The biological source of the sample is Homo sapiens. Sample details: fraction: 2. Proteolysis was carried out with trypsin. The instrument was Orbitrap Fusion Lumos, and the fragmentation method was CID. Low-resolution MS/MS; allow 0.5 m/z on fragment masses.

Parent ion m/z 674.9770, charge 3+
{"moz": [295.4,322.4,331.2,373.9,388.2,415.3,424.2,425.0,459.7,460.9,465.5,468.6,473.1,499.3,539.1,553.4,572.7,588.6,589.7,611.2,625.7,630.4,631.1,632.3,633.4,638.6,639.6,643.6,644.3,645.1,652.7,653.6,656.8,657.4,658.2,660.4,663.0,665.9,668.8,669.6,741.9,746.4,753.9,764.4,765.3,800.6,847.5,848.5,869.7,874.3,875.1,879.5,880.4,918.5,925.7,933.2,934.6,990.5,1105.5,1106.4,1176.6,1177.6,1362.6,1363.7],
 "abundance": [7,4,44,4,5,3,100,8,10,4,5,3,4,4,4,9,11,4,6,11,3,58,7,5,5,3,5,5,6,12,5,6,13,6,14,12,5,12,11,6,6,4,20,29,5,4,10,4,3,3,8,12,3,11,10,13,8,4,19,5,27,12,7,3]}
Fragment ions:
y6: 764.4
y7: 879.5
y9: 1105.5
y9^2: 553.4
y10: 1176.6
y12: 1362.6
b3^2: 331.2
b5: 847.5
b5^2: 424.2
b6: 918.5
b6^2: 459.7
b8^2: 572.7
b9^2: 630.4
y6-H2O: 746.4
y8-H2O: 990.5
b7-H2O^2: 499.3
b5+i: 848.5
y7+i: 880.4
y9+i: 1106.4
y10+i: 1177.6
y12+i: 1363.7
Rank 1: (+229.16)-RC(+57.02)DADAPEDQC(+57.02)TVTR, strong
Mods: a TMT 6/10/11-plex tag on the N-terminus, carbamidomethylation on C2 and carbamidomethylation on C11
Precursor mass error: -0.3 ppm
Intensity explained: 57%
Protein match: Lysosomal cobalamin transport escort protein LMBD1 (LMBRD1, Q9NUN5)
Residues: 465-479
Protein's organism: Homo sapiens
Stretches of unproven order: R1-D3, A4-D5, P7-E8, Q10-R15